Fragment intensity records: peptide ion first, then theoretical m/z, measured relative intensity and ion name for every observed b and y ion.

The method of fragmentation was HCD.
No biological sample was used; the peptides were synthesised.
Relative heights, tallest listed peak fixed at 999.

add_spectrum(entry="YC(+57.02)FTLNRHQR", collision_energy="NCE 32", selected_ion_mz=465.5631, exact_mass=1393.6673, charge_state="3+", peaks=[(536.29, 999, "y8^2"), (616.31, 889, "y9^2"), (462.76, 250, "y7^2"), (175.12, 170, "y1"), (324.10, 80, "b2"), (412.24, 70, "y6^2"), (440.24, 70, "y3"), (303.18, 30, "y2"), (355.69, 30, "y5^2")])

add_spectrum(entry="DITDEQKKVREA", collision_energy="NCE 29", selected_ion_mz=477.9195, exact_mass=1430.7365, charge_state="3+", peaks=[(602.32, 999, "y10^2"), (551.80, 90, "y9^2"), (229.12, 60, "b2"), (494.28, 60, "y8^2"), (474.27, 20, "y4"), (375.20, 10, "y3"), (429.76, 10, "y7^2")])

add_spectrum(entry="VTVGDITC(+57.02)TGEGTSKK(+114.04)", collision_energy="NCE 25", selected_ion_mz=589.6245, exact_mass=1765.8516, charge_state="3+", peaks=[(783.88, 999, "y14^2"), (734.34, 569, "y13^2"), (201.12, 529, "b2"), (634.35, 490, "y5"), (834.40, 320, "y15^2"), (820.42, 290, "y7"), (763.39, 160, "y6"), (921.46, 160, "y8"), (476.28, 140, "y3"), (585.32, 140, "b6"), (591.77, 140, "y10^2"), (261.16, 110, "y1"), (705.83, 100, "y12^2"), (1182.54, 100, "y10"), (541.25, 90, "y9^2"), (461.24, 80, "y8^2"), (577.33, 80, "y4"), (648.32, 80, "y11^2"), (1081.49, 80, "y9"), (846.40, 70, "b8"), (389.25, 50, "y2"), (472.24, 50, "b5"), (289.17, 40, "y4^2"), (317.68, 40, "y5^2"), (357.21, 30, "b4"), (382.20, 30, "y6^2"), (1004.47, 30, "b10")])

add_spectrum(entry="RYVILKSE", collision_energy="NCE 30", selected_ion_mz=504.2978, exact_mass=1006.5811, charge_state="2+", peaks=[(645.41, 999, "b5"), (773.50, 749, "b6"), (235.09, 549, "y2"), (430.77, 475, "b7^2"), (532.32, 300, "b4"), (363.19, 200, "y3"), (148.06, 100, "y1"), (419.24, 75, "b3"), (476.27, 50, "y4")])